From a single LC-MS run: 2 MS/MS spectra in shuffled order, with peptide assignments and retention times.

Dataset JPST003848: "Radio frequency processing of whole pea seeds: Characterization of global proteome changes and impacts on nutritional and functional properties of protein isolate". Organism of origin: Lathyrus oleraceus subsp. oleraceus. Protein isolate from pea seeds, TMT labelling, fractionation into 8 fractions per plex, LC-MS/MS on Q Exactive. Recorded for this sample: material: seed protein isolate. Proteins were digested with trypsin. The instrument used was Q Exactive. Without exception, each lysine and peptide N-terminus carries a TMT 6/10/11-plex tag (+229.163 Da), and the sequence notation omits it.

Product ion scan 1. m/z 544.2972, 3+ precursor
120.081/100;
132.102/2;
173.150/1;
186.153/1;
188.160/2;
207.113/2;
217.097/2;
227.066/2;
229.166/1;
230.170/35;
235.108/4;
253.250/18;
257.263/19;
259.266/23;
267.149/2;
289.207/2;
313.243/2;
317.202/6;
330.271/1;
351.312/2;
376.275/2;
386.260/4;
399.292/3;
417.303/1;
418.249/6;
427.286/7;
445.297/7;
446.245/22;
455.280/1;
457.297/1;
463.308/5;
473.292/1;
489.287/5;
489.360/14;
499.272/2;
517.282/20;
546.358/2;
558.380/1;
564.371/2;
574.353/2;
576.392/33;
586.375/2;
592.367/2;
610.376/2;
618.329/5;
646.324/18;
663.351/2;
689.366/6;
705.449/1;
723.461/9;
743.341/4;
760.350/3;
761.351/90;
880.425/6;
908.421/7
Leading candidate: SEAEDFFSKI - 99%
Fragment assignments: 132.102 [y1]; 489.360 [y2]; 576.392 [y3]; 723.461 [y4]; 317.202 [b1]; 446.245 [b2]; 517.282 [b3]; 646.324 [b4]; 761.351 [b5]; 908.421 [b6]; 558.380 [y3-H2O]; 705.449 [y4-H2O]; 499.272 [b3-H2O]; 743.341 [b5-H2O]; 289.207 [a1]; 418.249 [a2]; 489.287 [a3]; 618.329 [a4]; 880.425 [a6]; 207.113 [FS-CO internal]; 217.097 [FS-H2O internal]; 235.108 [FS internal]; 417.303 [SK-CO internal]; 427.286 [SK-H2O internal]; 445.297 [SK internal]; 574.353 [FSK-H2O internal]; 592.367 [FSK internal]; 120.081 [imm F]; 230.170 [tag ion]
Elution time: 67.9 minutes

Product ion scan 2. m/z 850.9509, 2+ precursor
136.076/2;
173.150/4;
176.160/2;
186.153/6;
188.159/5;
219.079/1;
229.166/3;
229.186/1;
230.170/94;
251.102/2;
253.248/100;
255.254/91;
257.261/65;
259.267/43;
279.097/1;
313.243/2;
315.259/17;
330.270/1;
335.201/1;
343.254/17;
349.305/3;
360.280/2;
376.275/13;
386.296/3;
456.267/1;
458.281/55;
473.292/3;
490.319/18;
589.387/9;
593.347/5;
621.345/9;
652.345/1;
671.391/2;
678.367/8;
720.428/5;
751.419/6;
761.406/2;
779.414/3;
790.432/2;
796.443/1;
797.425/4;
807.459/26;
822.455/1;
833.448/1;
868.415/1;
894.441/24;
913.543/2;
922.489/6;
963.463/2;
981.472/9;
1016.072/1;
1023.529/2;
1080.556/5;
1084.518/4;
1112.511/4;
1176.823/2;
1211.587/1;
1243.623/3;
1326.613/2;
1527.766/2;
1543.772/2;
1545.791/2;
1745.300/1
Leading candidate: IDYGTN[Deamidated]SMVNK - 99%
Fragment assignments: 376.275 [y1]; 490.319 [y2]; 589.387 [y3]; 720.428 [y4]; 807.459 [y5]; 922.489 [y6]; 1023.529 [y7]; 1080.556 [y8]; 1243.623 [y9]; 343.254 [b1]; 458.281 [b2]; 621.345 [b3]; 678.367 [b4]; 779.414 [b5]; 894.441 [b6]; 981.472 [b7]; 1112.511 [b8]; 1211.587 [b9]; 473.292 [y2-NH3]; 790.432 [y5-NH3]; 761.406 [b5-H2O]; 963.463 [b7-H2O]; 315.259 [a1]; 593.347 [a3]; 751.419 [a5]; 1084.518 [a8]; 136.076 [imm Y]; 230.170 [tag ion]
Elution time: 50.7 minutes